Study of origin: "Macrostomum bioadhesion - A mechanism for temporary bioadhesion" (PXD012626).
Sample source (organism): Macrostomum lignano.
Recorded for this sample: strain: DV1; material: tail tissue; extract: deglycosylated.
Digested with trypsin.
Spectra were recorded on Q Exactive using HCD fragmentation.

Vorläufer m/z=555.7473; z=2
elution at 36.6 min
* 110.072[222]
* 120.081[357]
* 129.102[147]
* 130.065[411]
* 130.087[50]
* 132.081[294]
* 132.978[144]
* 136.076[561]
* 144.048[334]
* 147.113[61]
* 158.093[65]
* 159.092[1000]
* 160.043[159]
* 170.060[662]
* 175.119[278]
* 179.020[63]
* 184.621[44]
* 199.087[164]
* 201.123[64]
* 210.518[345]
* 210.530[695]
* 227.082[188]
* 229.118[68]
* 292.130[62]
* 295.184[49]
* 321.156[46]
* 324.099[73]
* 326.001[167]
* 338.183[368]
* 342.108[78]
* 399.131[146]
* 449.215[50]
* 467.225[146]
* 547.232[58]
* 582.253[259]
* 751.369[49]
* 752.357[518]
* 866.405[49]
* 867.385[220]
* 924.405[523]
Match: WGDGLDEYR [99%]
Modified residues: none | Calculated mass: 1109.4778 Da | Precursor mass error: +2.0 ppm | Explained intensity: 46% | Cleavages seen: 7 of 8 | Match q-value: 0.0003 | Neutral mass: 1109.480 Da
Identified fragments: imm Y 136.08 | y(1)-NH3 158.09 | imm W 159.09 | y(1) 175.12 | int. LD-CO 201.12 | int. LD 229.12 | y(2)-NH3 321.16 | y(2) 338.18 | y(3)-H2O 449.22 | y(3) 467.23 | precursor-NH3++ 547.23 | y(4) 582.25 | y(6) 752.36 | y(7) 867.39 | y(8) 924.41